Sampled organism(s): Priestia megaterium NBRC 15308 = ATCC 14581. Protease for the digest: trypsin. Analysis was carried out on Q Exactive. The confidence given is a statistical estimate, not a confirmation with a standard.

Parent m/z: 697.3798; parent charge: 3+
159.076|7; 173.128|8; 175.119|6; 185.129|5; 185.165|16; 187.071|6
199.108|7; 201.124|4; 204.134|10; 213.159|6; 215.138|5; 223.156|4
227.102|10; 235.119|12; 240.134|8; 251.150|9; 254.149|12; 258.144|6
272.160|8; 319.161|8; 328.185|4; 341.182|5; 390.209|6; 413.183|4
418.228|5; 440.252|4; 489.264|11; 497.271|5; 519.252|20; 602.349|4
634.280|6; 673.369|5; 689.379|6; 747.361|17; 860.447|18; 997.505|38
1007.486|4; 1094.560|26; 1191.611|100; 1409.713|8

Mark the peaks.
ion	m/z
y1	175.119
y3	390.209
y4	519.252
y5	634.280
y6	747.361
y7	860.447
y8	997.505
y9	1094.560
y10	1191.611
b3	258.144
b3-H2O	240.134
b4-H2O	341.182
b6-H2O	497.271
int TG	159.076
int SI-CO	173.128
int IA	185.129
int SI	201.124
int IT	215.138
int HL-CO	223.156
int PH	235.119
int HL	251.150
int ITG-H2O	254.149
int ITG	272.160
int PPHLLD	673.369

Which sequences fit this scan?
GSITGVIASIPPHLLDESQR
Reliability: 99%
Alternative assignments: -
Likely interfering peptide: VLDATPWEIAHTIHPHPSLSEAMGEASLAVDGK, 5+, precursor 696.75. Ions: y2 204.134, b2 213.159, y3 319.161, b3 328.185, y4 418.228, y5 489.264, y6 602.349, y7 689.379